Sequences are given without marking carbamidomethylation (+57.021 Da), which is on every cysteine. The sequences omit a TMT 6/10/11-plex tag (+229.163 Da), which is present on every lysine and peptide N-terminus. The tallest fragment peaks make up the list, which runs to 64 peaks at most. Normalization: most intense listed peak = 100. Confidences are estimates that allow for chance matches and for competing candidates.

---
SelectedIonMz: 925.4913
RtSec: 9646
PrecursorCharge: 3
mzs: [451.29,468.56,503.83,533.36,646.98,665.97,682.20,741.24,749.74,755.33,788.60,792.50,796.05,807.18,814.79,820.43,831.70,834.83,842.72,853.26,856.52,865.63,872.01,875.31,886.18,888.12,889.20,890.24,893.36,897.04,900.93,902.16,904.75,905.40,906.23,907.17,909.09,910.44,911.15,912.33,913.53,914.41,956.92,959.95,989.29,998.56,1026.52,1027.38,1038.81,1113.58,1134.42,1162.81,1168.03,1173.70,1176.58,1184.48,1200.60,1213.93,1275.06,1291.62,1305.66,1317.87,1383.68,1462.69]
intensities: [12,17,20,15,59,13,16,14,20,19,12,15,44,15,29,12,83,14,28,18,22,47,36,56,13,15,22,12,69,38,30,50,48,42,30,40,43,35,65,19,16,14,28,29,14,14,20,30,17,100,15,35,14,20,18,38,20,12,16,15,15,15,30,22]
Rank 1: RVAGPQPAQTGVAQASLGEYLFER, 99%
Modifications: only the fixed ones
Monoisotopic mass: 2773.4714 Da
Precursor error: -7.0 ppm
Observed mass: 2773.452 Da
Residues the ladder does not order: R1-P7, Q9-G11, L17-G18, E19-L21, F22-R24
Identified fragments:
- 451.29: y_3
- 856.52: y_6
- 1026.52: y_8
- 1113.58: y_9
- 1184.48: y_10
- 1383.68: y_12
- 468.56: b_7++
- 503.83: b_8++
- 646.98: b_11++
- 1462.69: b_13
- 796.05: b_14++
- 831.70: b_15++
- 875.31: b_16++
- 1162.81: b_21++
- 820.43: b_6-H2O
- 1291.62: b_23-H2O++
- 959.95: b_18++ or y_18-H2O++

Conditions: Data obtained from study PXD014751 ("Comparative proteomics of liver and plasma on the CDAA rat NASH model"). Sample organism: Rattus norvegicus. Conditions of this sample: strain: Han Wistar (RjHan:WI); time: 12 weeks on diet; diet: CDAA and CSAA animals mixed in one TMT plex. Protease used: trypsin. Tandem mass spectra were obtained on Orbitrap Fusion Lumos by means of CID fragmentation. MS2 resolution: low (0.5 m/z tolerance).